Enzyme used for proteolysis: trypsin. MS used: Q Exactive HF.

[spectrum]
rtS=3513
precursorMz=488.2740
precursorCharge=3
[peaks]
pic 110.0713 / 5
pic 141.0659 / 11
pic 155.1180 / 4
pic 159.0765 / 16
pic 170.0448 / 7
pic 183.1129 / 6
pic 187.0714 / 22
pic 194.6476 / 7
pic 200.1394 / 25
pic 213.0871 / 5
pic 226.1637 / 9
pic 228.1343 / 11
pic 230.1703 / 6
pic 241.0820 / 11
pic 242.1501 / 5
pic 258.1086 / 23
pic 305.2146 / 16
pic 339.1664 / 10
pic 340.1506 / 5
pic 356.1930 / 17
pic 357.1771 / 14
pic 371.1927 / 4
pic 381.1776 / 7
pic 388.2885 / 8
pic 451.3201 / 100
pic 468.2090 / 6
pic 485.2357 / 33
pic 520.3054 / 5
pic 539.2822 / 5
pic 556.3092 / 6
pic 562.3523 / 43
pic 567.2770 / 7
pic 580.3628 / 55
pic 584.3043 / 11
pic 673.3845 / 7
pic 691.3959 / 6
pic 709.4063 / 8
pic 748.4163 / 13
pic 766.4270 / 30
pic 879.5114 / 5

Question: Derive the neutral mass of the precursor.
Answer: Applying (m/z − 1.00728) × 3 yields 1461.800 Da.

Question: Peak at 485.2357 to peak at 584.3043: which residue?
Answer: The two peaks differ by 99.0686; this matches valine (V), residue mass 99.0684.

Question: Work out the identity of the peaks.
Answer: 451.3201 = y1, 580.3628 = y2, 562.3523 = y2-H2O, 485.2357 = b4, 766.4270 = y4, 200.1394 = a2, 258.1086 = internal-QE, 187.0714 = internal-GE, 356.1930 = b3, 305.2146 = whole tag, 159.0765 = internal-GE-CO, 357.1771 = internal-QEV, 748.4163 = y4-H2O, 228.1343 = b2, 584.3043 = b5, 339.1664 = b3-NH3, 226.1637 = y1^2, 709.4063 = y3, 567.2770 = b5-NH3, 691.3959 = y3-H2O, 556.3092 = a5, 468.2090 = b4-NH3, 879.5114 = y5, 242.1501 = internal-LQ, 371.1927 = internal-LQE

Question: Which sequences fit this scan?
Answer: NLQEVLGEEK(tmtpro)
Est. probability: 0.99
Other candidates: none

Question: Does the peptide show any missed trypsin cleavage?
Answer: None present.

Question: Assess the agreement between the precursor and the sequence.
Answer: We calculate m/z 488.2739, so the error is +0.1 ppm.

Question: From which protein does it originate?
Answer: Tyrosine--tRNA ligase, cytoplasmic (Yars1, Q4KM49), residues 17 to 26.

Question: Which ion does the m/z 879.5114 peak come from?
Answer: At m/z 879.5114: y5, corresponding to the last 5 residues (LGEEK), charge 1+.